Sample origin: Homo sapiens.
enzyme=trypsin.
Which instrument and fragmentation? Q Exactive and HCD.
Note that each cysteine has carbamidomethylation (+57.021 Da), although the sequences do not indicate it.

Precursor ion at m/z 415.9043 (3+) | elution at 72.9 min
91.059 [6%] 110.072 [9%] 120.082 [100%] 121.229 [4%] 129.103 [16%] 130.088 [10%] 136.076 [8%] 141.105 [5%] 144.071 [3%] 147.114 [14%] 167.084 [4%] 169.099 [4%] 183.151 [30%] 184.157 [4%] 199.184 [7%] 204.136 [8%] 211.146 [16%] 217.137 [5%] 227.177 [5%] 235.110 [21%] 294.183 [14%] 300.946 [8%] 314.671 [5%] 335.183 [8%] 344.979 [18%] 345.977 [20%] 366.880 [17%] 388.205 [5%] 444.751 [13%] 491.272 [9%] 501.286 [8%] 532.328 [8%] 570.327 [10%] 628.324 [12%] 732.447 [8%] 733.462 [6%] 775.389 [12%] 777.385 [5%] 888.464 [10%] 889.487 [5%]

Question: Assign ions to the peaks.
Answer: 110.072 = immonium H | 120.082 = immonium F | 129.103 = y1-H2O | 130.088 = y1-NH3 | 147.114 = y1 | 183.151 = PI-CO internal | 199.184 = II-CO internal | 204.136 = y2 | 211.146 = PI internal | 217.137 = a2 | 227.177 = II internal | 314.671 = y6++ | 335.183 = y3 | 366.880 = y10+++ | 388.205 = y7++ | 444.751 = y8++ | 491.272 = y5 | 501.286 = y9++ | 628.324 = y6 | 775.389 = y7 | 888.464 = y8

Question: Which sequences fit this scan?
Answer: {"FPIIFHGVMGK": "99%"}